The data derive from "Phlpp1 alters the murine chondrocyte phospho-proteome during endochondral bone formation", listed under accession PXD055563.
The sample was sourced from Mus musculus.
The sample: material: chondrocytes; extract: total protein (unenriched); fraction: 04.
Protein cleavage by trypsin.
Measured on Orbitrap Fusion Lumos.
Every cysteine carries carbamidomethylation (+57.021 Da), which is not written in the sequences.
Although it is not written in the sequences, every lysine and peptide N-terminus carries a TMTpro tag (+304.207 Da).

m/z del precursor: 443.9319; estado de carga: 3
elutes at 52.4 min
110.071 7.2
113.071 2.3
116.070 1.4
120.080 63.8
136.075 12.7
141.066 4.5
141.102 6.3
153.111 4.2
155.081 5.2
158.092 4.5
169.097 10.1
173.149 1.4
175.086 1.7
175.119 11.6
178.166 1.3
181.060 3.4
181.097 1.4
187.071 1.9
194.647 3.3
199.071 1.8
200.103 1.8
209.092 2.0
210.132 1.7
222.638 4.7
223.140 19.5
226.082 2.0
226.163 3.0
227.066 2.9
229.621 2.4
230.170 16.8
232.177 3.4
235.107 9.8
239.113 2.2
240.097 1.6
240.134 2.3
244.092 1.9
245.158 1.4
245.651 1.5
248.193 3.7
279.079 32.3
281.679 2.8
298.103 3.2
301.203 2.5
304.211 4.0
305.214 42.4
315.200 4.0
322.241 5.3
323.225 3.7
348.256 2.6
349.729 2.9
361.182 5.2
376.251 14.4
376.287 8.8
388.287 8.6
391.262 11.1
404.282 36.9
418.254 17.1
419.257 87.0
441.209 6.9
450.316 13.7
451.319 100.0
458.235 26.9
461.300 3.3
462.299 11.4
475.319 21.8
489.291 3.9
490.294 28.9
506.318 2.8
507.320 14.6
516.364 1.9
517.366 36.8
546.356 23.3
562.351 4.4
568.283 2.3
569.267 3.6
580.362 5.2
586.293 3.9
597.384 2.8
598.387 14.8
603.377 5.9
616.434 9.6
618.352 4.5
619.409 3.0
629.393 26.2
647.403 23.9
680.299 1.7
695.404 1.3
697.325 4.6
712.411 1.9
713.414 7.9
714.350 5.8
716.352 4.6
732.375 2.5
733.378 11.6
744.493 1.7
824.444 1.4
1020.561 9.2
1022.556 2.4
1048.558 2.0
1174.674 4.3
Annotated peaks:
y1 175.12
y3 361.18
y3 2+ 181.10
y4 458.24
y4 2+ 229.62
y5 586.29
y6 714.35
b1 404.28
b2 517.37
b3 616.43
b4 744.49
y1-NH3 158.09
y4-NH3 441.21
y5-H2O 568.28
y5-NH3 569.27
y6-NH3 697.33
a1 376.29
cleaved tag 305.21
Assignment: VIVQQPGER
ID confidence: almost certain
Modified residues: only the fixed ones
Formula: C52[13C]7H101N15[15N]2O17
Theoretical neutral mass: 1328.7737 Da
Matched intensity: 22%
Cleavages seen: 7 of 8
From protein: Unconventional myosin-Id (Myo1d, Q5SYD0)
Residues: 191-199
Neutral mass: 1328.774 Da
Order not shown by the fragments: G7-E8